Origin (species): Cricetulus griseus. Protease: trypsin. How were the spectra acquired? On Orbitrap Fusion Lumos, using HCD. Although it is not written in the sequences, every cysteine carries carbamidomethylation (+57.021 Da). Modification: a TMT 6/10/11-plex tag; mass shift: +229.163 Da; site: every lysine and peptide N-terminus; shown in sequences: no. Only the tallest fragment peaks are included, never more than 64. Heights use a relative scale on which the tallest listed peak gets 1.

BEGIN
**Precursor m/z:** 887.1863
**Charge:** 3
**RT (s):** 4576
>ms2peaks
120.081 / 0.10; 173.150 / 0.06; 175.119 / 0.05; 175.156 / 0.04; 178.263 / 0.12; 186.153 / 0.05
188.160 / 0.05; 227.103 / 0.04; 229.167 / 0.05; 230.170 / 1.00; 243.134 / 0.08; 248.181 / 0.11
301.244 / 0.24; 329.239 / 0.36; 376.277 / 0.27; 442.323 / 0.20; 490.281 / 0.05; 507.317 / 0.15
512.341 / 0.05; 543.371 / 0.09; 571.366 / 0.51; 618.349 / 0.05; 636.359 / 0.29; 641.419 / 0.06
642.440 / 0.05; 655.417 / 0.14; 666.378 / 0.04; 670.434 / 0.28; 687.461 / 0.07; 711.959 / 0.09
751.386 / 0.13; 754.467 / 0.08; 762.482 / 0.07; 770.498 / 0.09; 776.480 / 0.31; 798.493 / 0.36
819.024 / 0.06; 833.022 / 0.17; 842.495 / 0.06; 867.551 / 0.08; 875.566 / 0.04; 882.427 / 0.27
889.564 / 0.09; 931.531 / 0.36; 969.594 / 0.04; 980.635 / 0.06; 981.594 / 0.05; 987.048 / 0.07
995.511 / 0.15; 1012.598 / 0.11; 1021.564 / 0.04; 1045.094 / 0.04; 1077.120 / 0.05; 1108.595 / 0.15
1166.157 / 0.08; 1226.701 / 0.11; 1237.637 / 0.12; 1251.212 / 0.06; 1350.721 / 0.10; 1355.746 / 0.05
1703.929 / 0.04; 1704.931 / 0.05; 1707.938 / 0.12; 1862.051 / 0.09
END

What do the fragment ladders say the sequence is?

The precursor m/z of 887.1863 at charge 3+ translates to a neutral mass of 2658.537 Da.

y ions: C-terminus first, starting mass water plus a proton (19.018):
y1 376.277: +357.259 = K(+229.16)
y2 507.317: +131.040 = M
y3 636.359: +129.042 = E
y4 751.386: +115.027 = D
y5 882.427: +131.041 = M
y6 995.511: +113.084 = L/I
y7 1108.595: +113.084 = L/I
y8 1237.637: +129.042 = E
y9 1350.721: +113.084 = L/I
y 1862.051: +511.330 = an unresolved gap
Subtracting the last y ion from MH+: 797.49 = an unresolved gap

b ladder, read from the N-terminal end, beginning with a proton (1.007):
b1 329.239: +328.232 = V with the terminal +229.16
b2 442.323: +113.084 = L/I
b3 571.366: +129.043 = E
b4 670.434: +99.068 = V
b5 798.493: +128.059 = Q

These steps get as far as VLEVQ[511.330]LELLMDEMK, leaving the gaps open. L is written for L/I.

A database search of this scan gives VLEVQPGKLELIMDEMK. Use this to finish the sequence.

Gap 511.330 -> PGK[TMT6plex] (511.332)
The peptide's calculated mass is 2658.531 Da.

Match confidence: confident
Peak identities: whole tag (230.170) | internal-LE (243.134) | a_1+ (301.244) | b_1+ (329.239) | y_1+ (376.277) | b_2+ (442.323) | y_2+ (507.317) | internal-PGK (512.341) | a_3+ (543.371) | b_3+ (571.366) | y_3-H2O+ (618.349) | y_3+ (636.359) | a_4+ (642.440) | b_8++ (655.417) | b_4+ (670.434) | b_9++ (711.959) | y_4+ (751.386) | internal-PGKLE (754.467) | a_5+ (770.498) | b_10++ (776.480) | b_5+ (798.493) | b_11++ (833.022) | internal-PGKLEL (867.551) | y_5+ (882.427) | b_12++ (889.564) | y_12++ (931.531) | y_13-NH3++ (987.048) | y_6+ (995.511) | b_14++ (1012.598) | y_14++ (1045.094) | b_15++ (1077.120) | y_7+ (1108.595) | y_16++ (1166.157) | y_8+ (1237.637) | y_9+ (1350.721) | y_12+ (1862.051)